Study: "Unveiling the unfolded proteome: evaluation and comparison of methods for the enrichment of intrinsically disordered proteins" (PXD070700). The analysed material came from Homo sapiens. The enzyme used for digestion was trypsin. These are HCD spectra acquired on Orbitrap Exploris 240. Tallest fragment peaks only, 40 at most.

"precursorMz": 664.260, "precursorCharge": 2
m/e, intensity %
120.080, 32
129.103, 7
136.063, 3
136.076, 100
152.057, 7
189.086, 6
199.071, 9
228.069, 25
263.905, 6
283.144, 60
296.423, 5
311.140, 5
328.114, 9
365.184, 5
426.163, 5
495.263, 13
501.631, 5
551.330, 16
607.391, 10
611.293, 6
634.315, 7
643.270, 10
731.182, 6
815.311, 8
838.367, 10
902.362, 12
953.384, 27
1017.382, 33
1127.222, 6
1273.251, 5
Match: YFDSGDYN[+0.9840]M[+15.9949]AK
Confidence: very high
Modified residues: deamidation on N8 and oxidation on M9 | Chemical formula: C58H78N12O22S | Calculated mass: 1326.5074 Da | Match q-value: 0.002
Assignments: 120.080 -> immonium F, 129.103 -> y1-H2O, 136.076 -> immonium Y, 283.144 -> a2, 311.140 -> b2, 365.184 -> y3, 426.163 -> b3, 643.270 -> y5, 815.311 -> y7, 902.362 -> y8, 953.384 -> y9-CH4SO, 1017.382 -> y9